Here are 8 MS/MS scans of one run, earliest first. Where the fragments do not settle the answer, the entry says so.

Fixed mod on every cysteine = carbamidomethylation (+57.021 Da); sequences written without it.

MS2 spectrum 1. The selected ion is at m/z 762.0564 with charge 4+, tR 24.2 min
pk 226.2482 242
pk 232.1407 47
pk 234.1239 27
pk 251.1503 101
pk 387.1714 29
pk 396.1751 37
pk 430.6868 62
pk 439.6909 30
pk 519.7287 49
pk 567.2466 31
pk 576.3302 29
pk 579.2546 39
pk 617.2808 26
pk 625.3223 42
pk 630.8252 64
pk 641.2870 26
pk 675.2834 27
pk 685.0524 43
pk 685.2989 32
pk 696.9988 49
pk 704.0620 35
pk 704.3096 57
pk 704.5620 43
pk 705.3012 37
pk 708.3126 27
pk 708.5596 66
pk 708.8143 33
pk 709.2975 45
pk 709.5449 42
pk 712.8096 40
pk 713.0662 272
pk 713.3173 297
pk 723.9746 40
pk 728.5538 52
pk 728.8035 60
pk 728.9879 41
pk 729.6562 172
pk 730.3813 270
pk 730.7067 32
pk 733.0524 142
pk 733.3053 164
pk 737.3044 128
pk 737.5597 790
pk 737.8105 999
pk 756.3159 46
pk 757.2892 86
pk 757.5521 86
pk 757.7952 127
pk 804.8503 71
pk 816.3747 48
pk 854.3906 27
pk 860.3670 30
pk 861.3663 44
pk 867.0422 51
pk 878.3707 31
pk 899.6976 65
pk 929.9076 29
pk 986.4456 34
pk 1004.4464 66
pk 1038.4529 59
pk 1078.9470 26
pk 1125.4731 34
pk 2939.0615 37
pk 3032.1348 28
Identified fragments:
* 816.3747 = y8
* 1004.4464 = y10 +ST
* 630.8252 = y12++ +KK
* 251.1503 = b2 +IH
* 617.2808 = b6
* 704.3096 = b7 +S
* 396.1751 = b8++ +S
* 878.3707 = b9 +S
* 439.6909 = b9++
* 986.4456 = y10-H2O
* 1078.9470 = y20-H3PO4++
* 387.1714 = b8-H2O++
* 860.3670 = b9-H2O
* 430.6868 = b9-H2O++
* 737.5597 = precursor-H3PO4++++
* 757.5521 = precursor-H2O++++
* 757.7952 = precursor-NH3++++
* 737.8105 = precursor-H3PO4++++ M+1
Best hit: IHGHGDSSSLS[Phospho]DS[Phospho]DDDKKSTSSSSSSFK
Match confidence: uncertain, 60%
Other candidates: IHGHGDSSS[Phospho]LSDS[Phospho]DDDKKSTSSSSSSFK [outside chance, 15%]; IHGHGDSSS[Phospho]LS[Phospho]DSDDDKKSTSSSSSSFK [outside chance, 10%]; anything else [outside chance, 15%]
Same sequence; the site is what is uncertain.

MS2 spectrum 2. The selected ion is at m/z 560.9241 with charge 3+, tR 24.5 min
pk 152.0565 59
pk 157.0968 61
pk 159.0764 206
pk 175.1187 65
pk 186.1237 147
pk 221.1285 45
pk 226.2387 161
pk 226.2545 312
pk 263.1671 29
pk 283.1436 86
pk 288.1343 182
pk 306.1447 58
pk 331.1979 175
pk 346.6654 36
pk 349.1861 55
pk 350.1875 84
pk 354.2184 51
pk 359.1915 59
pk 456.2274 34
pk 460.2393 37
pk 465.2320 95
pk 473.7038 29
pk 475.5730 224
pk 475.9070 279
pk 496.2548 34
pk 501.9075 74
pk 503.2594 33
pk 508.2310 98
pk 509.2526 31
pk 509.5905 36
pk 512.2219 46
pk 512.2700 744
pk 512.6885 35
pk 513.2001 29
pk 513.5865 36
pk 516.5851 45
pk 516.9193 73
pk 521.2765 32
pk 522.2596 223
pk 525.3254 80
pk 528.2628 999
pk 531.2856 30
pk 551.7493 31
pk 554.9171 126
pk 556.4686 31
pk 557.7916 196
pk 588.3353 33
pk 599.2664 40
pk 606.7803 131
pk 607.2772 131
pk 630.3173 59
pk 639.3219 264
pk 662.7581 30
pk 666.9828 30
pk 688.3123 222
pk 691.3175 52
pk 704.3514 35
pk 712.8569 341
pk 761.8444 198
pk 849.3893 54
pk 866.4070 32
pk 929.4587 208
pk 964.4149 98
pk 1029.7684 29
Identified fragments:
* 331.1979 = y3 +PSK
* 460.2393 = y4 +E
* 588.3353 = y5 +K
* 359.1915 = y6++ +E
* 606.7803 = y10++
* 688.3123 = y11++ +Y
* 761.8444 = y12++ +F
* 508.2310 = y12+++
* 159.0764 = b2 +GT
* 306.1447 = b3 +F
* 157.0968 = y3-H2O++
* 350.1875 = y6-H2O++
* 929.4587 = y8-H3PO4
* 465.2320 = y8-H3PO4++
* 557.7916 = y10-H3PO4++
* 639.3219 = y11-H3PO4++
* 712.8569 = y12-H3PO4++
* 288.1343 = b3-H2O
* 866.4070 = b8-H3PO4
* 528.2628 = precursor-H3PO4+++
* 554.9171 = precursor-H2O+++
* 186.1237 = GK internal
* 349.1861 = YGK internal
* 496.2548 = FYGK internal
* 607.2772 = y10++ M+1
Best hit: GTFYGKT[Phospho]EEKEPSK
Match confidence: secure, 99%
Calculated mass: 1679.7444 Da
Intensity explained: 55%
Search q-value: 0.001
Protein match: Ribulose bisphosphate carboxylase/oxygenase activase, chloroplastic (At2g39730, A0A178VW63)

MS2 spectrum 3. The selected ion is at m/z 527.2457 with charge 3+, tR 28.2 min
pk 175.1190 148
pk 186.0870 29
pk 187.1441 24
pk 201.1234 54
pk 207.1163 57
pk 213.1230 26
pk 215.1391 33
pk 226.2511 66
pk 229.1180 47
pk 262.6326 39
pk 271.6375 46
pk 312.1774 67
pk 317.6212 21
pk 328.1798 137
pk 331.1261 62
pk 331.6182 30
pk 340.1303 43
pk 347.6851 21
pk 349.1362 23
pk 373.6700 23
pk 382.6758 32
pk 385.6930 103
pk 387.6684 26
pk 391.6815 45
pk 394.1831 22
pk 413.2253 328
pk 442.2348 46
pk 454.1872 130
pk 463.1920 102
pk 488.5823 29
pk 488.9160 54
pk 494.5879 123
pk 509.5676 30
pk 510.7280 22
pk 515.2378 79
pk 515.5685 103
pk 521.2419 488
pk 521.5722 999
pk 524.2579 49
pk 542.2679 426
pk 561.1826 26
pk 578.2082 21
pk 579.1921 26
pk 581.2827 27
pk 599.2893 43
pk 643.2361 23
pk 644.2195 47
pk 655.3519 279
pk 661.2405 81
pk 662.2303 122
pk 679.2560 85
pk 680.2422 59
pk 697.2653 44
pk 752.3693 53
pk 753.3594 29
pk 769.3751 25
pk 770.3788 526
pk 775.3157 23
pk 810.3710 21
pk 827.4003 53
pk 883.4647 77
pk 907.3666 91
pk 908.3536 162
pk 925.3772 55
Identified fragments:
* 175.1190 = y1 +R
* 312.1774 = y2 +H
* 413.2253 = y3 +T
* 207.1163 = y3++
* 542.2679 = y4 +E
* 271.6375 = y4++
* 655.3519 = y5 +L
* 328.1798 = y5++
* 770.3788 = y6 +D
* 385.6930 = y6++
* 883.4647 = y7 +L
* 442.2348 = y7++
* 697.2653 = b6
* 349.1362 = b6++
* 925.3772 = b8 +LD
* 463.1920 = b8++
* 524.2579 = y4-H2O
* 262.6326 = y4-H2O++
* 752.3693 = y6-H2O
* 753.3594 = y6-NH3
* 578.2082 = b5-H2O
* 579.1921 = b5-NH3
* 599.2893 = b6-H3PO4
* 679.2560 = b6-H2O
* 680.2422 = b6-NH3
* 340.1303 = b6-H2O++
* 827.4003 = b8-H3PO4
* 907.3666 = b8-H2O
* 908.3536 = b8-NH3
* 454.1872 = b8-H2O++
* 510.7280 = b9-H2O++
* 494.5879 = precursor-H3PO4+++
* 521.2419 = precursor-H2O+++
* 521.5722 = precursor-NH3+++
* 187.1441 = TL-CO internal
* 201.1234 = LD-CO internal
* 215.1391 = TL internal
* 229.1180 = LD internal
Best hit: QRS[Phospho]GSTLDLETHR
Match confidence: probable, 90%
Other candidates: QRSGS[Phospho]TLDLETHR [outside chance, 10%]
Same sequence; the site is what is uncertain.
Calculated mass: 1578.7151 Da
Intensity explained: 82%

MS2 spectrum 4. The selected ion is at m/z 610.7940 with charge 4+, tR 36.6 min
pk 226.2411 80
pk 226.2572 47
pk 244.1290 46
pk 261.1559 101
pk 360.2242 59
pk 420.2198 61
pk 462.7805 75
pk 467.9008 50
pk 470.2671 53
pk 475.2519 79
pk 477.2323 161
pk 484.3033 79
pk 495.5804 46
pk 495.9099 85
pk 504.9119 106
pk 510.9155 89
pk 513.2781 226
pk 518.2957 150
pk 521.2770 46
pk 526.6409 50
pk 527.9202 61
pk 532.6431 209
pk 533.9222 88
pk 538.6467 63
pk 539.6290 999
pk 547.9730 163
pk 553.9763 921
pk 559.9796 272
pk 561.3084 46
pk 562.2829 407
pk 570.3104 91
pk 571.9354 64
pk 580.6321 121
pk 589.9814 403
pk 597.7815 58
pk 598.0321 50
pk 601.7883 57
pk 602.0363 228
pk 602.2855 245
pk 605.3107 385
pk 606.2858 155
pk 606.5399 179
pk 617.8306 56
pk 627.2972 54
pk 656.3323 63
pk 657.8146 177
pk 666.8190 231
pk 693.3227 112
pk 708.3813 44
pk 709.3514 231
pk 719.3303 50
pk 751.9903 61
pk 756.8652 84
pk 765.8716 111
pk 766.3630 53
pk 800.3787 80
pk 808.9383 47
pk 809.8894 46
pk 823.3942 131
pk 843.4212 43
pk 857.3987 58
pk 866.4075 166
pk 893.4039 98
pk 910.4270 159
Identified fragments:
* 261.1559 = y2 +NK
* 360.2242 = y3 +V
* 475.2519 = y4 +D
* 562.2829 = y5 +S
* 709.3514 = y6 +F
* 823.3942 = y7 +N
* 910.4270 = y8 +S
* 244.1290 = b2 +KD
* 666.8190 = b11++
* 477.2323 = b12+++ +P
* 765.8716 = b13++ +T
* 510.9155 = b13+++
* 866.4075 = b15++ +SN
* 893.4039 = y8-NH3
* 843.4212 = y16-H3PO4++
* 617.8306 = b11-H3PO4++
* 657.8146 = b11-H2O++
* 756.8652 = b13-H2O++
* 800.3787 = b14-H2O++
* 857.3987 = b15-H2O++
* 606.2858 = precursor-H2O++++
* 606.5399 = precursor-NH3++++
Best hit: KDEQRS[Phospho]PKPVSPTSNFSDVNK
Match confidence: favoured, 65%
Other candidates: KDEQRSPKPVS[Phospho]PTSNFSDVNK [outside chance, 35%]
Same sequence; the site is what is uncertain.

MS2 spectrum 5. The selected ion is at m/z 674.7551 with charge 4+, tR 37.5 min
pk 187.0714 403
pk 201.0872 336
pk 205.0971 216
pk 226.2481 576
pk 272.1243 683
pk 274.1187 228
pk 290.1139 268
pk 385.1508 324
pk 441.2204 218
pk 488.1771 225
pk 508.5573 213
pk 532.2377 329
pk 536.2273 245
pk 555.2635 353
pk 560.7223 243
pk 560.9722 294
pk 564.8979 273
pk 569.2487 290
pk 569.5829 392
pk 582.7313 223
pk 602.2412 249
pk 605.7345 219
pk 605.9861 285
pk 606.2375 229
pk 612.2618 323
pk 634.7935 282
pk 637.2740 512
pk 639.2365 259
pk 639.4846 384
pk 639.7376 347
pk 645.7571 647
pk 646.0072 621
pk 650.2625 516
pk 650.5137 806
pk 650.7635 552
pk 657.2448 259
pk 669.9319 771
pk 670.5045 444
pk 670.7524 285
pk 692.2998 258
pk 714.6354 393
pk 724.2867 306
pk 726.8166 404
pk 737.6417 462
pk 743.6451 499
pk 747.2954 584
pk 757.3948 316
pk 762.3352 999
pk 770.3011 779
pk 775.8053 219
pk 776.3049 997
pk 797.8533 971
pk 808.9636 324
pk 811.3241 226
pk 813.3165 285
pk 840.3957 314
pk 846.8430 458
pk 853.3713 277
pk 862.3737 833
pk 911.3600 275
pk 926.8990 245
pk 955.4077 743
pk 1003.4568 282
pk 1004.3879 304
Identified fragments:
* 441.2204 = y3 +HER
* 555.2635 = y4 +N
* 840.3957 = y7 +GEV
* 1003.4568 = y8 +Y
* 634.7935 = y10++ +HQ
* 692.2998 = y11++ +D
* 775.8053 = y12++ +S[Phospho]
* 811.3241 = y13++ +A
* 846.8430 = y14++ +A
* 564.8979 = y14+++
* 911.3600 = y15++ +E
* 1004.3879 = y17++ +GE
* 669.9319 = y17+++
* 808.9636 = y20+++ +SSY[Phospho]
* 639.2365 = y21++++ +E
* 272.1243 = b3 +AAE
* 726.8166 = y12-H3PO4++
* 762.3352 = y13-H3PO4++
* 797.8533 = y14-H3PO4++
* 862.3737 = y15-H3PO4++
* 926.8990 = y16-H3PO4++
* 955.4077 = y17-H3PO4++
* 650.2625 = precursor-H3PO4++++
* 639.4846 = y21++++ M+1
* 639.7376 = y21++++ M+2
* 650.5137 = precursor-H3PO4++++ M+1
* 650.7635 = precursor-H3PO4++++ M+2
Best hit: AAESSY[Phospho]GEEAAS[Phospho]DHQYGEVNHER
Match confidence: uncertain, 40%
Other candidates: AAES[Phospho]SYGEEAAS[Phospho]DHQYGEVNHER [outside chance, 30%]; AAESS[Phospho]YGEEAAS[Phospho]DHQYGEVNHER [outside chance, 30%]
Same sequence; the site is what is uncertain.

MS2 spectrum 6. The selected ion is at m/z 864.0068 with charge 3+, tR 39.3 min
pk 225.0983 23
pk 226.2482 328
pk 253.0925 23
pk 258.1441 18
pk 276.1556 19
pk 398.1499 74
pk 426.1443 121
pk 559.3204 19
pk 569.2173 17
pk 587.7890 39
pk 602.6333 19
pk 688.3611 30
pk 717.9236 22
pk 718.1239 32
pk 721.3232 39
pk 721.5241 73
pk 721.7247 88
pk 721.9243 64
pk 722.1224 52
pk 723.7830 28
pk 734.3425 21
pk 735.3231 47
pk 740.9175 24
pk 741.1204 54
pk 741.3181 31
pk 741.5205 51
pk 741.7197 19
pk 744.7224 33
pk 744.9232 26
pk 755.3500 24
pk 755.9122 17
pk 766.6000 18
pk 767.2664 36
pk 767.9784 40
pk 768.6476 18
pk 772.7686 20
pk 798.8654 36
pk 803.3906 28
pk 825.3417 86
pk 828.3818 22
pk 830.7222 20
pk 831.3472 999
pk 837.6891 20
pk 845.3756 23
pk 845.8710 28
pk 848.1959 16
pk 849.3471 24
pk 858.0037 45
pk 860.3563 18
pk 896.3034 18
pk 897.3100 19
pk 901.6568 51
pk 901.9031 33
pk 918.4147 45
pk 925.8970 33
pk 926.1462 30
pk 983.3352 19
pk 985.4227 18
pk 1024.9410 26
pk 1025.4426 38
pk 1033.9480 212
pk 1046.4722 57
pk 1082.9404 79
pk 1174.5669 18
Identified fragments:
* 559.3204 = y5
* 688.3611 = y6 +E
* 803.3906 = y7 +D
* 918.4147 = y8 +D
* 1046.4722 = y9 +Q
* 1174.5669 = y10 +K
* 587.7890 = y10++
* 1082.9404 = y18++
* 767.9784 = y19+++ +H
* 426.1443 = b3 +[Acetyl]-MDH
* 767.2664 = b6 +PED
* 896.3034 = b7 +E
* 983.3352 = b8 +S
* 772.7686 = b12++
* 755.3500 = y13-H3PO4++
* 798.8654 = y14-H3PO4++
* 985.4227 = y17-H3PO4++
* 1033.9480 = y18-H3PO4++
* 253.0925 = b4-H2O++
* 723.7830 = b12-H3PO4++
* 398.1499 = a3
* 831.3472 = precursor-H3PO4+++
* 858.0037 = precursor-H2O+++
* 225.0983 = SH internal
* 258.1441 = EK internal
* 897.3100 = b7 M+1
Best hit: [Acetyl]-MDHPEDESHS[Phospho]EKQDDEEALAR
Match confidence: secure, 98%
Calculated mass: 2588.9963 Da
Intensity explained: 57%
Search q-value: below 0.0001

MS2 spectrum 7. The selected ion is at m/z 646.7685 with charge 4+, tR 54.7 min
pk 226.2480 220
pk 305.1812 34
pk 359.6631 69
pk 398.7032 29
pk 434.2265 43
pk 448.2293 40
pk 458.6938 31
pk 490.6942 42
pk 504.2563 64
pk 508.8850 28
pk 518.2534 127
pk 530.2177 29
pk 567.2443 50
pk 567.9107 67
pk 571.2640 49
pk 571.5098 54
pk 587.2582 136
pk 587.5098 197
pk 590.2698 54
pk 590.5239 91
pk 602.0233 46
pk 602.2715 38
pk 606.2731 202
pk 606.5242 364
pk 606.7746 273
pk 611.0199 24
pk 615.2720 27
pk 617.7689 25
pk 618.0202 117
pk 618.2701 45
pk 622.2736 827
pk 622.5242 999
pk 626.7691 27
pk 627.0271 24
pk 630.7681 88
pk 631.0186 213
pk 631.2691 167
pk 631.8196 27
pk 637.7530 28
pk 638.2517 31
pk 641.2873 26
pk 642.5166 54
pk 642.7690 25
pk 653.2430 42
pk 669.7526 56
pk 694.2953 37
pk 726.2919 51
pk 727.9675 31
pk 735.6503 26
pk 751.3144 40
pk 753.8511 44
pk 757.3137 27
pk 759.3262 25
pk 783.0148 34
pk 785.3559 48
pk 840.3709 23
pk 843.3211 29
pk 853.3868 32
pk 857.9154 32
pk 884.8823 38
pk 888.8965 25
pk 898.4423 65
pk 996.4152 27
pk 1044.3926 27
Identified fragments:
* 305.1812 = y3 +SAK
* 434.2265 = y4 +E
* 359.6631 = y6++ +M[Oxidation]H
* 490.6942 = y8++ +M[Oxidation]D
* 669.7526 = y11++ +NED
* 726.2919 = y12++ +I
* 530.2177 = y13+++ +H
* 567.9107 = y14+++ +L
* 587.2582 = y19++++
* 996.4152 = b8
* 567.2443 = b9++ +H
* 458.6938 = y8-CH4SO++
* 637.7530 = y11-CH4SO++
* 694.2953 = y12-CH4SO++
* 785.3559 = b7-H3PO4
* 898.4423 = b8-H3PO4
* 518.2534 = b9-H3PO4++
* 615.2720 = b10-NH3++
* 631.8196 = b11-H3PO4++
* 753.8511 = b13-H3PO4++
* 884.8823 = b15-H3PO4++
* 622.2736 = precursor-H3PO4++++
* 630.7681 = precursor-CH4SO++++
* 642.5166 = precursor-NH3++++
* 587.5098 = y19++++ M+1
* 622.5242 = precursor-H3PO4++++ M+1
* 631.0186 = precursor-CH4SO++++ M+1
* 631.2691 = precursor-CH4SO++++ M+2
* 638.2517 = y11-CH4SO++ M+1
* 642.7690 = precursor-NH3++++ M+1
Best hit: GT[Phospho]PFRDELHINEDM[Oxidation]DM[Oxidation]HESAK
Match confidence: probable, 90%
Calculated mass: 2583.0407 Da
Intensity explained: 62%
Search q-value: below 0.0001

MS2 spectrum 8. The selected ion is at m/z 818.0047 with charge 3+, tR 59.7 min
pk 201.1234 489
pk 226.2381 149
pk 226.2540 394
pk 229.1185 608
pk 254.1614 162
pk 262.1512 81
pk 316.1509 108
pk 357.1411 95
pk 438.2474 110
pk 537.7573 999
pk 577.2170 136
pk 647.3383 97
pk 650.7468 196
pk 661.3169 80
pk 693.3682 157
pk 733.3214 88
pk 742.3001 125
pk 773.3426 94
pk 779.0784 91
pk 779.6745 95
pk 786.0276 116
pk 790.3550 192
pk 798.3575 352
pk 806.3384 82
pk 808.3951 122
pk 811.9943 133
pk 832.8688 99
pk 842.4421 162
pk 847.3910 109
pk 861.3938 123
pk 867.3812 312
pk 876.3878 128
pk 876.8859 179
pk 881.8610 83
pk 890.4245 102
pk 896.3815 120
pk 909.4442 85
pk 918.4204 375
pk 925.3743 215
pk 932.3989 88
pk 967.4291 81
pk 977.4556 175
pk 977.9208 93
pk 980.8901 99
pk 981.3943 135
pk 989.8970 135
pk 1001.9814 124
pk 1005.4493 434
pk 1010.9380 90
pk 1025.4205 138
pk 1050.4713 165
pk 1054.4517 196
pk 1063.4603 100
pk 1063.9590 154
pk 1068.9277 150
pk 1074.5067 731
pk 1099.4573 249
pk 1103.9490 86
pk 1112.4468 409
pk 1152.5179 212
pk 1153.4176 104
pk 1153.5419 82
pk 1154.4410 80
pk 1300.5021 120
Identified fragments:
* 661.3169 = y5
* 790.3550 = y6 +E
* 861.3938 = y7 +A
* 918.4204 = y8 +G
* 1005.4493 = y9 +S
* 1152.5179 = y10 +F
* 254.1614 = b2 +RP
* 1153.4176 = b9
* 577.2170 = b9++
* 1300.5021 = b10 +F
* 650.7468 = b10++
* 773.3426 = y6-NH3
* 1099.4573 = y19-H3PO4++
* 438.2474 = b4-H3PO4
* 811.9943 = precursor-H2O+++
Best hit: RPTT[Phospho]PEM[Oxidation]DEFFSGAEEEQQK
Match confidence: favoured, 70%
Other candidates: RPT[Phospho]TPEM[Oxidation]DEFFSGAEEEQQK [outside chance, 25%]
Same sequence; the site is what is uncertain.

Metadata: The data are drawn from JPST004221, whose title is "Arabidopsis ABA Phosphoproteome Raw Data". The sample was prepared from Arabidopsis thaliana. Recorded for this sample: strain: Col-0; genotype: wild type; material: shoot; treatment: abscisic acid (ABA); dose: 50 µM; time: 90 min; extract: phosphopeptide enrichment (HAMMOC). Protease for the digest: trypsin. Instrument = Q Exactive; fragmentation = HCD.